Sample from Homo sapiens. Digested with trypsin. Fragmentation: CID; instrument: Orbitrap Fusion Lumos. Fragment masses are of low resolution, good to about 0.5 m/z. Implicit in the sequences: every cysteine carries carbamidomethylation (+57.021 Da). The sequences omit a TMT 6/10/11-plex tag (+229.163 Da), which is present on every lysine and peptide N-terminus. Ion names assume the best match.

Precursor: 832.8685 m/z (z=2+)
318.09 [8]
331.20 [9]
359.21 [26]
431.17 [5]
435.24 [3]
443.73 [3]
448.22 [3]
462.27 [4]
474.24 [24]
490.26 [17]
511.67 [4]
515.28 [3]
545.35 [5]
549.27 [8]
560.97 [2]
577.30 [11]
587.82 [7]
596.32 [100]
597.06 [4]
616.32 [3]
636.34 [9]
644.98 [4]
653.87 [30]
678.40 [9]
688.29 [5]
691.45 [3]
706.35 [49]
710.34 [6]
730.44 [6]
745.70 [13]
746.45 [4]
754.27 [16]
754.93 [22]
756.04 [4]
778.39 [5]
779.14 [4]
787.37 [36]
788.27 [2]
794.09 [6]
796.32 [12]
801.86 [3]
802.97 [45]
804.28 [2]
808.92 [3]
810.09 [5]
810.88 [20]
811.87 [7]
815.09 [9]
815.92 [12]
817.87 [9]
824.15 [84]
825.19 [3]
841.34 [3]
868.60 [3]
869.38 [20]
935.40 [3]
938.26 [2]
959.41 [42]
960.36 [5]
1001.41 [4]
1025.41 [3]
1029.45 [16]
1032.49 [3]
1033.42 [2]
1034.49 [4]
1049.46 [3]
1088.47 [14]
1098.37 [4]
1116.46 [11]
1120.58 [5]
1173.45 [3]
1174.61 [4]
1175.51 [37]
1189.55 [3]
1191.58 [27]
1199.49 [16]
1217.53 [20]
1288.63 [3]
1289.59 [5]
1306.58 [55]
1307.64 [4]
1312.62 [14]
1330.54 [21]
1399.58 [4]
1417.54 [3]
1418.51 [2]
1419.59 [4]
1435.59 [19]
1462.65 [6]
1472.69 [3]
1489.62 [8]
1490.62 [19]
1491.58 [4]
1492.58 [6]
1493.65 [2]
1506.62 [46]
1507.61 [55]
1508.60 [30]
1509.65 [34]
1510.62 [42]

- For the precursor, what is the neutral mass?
  Using (m/z − 1.00728) × 2, the mass is 1663.722 Da.

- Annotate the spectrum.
  448.22 y3; 636.34 y5; 796.32 y6; 959.41 y7; 1088.47 y8; 1175.51 y9; 1306.58 y10; 653.87 y10++; 359.21 b1; 490.26 b2; 577.30 b3; 706.35 b4; 869.38 b5; 1029.45 b6; 1116.46 b7; 1217.53 b8; 1330.54 b9; 1490.62 b10; 318.09 y2-NH3; 431.17 y3-NH3; 778.39 y6-H2O; 1289.59 y10-NH3; 688.29 b4-H2O; 1098.37 b7-H2O; 1199.49 b8-H2O; 1312.62 b9-H2O; 1472.69 b10-H2O; 331.20 a1; 462.27 a2; 678.40 a4; 1001.41 a6; 1189.55 a8; 1462.65 a10; 824.15 p-H2O++; 960.36 y7 M+1; 1307.64 y10 M+1; 1491.58 b10 M+1

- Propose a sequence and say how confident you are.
  EMSEYCSTLCR
Confidence in the match: secure, 99%
Lower-ranked matches: none

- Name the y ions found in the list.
  y3, y5, y6, y7, y8, y9 and y10.

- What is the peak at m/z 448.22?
  m/z 448.22 represents y3, namely the last 3 residues (LCR), charge 1+.

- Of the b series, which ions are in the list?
  b1, b2, b3, b4, b5, b6, b7, b8, b9 and b10.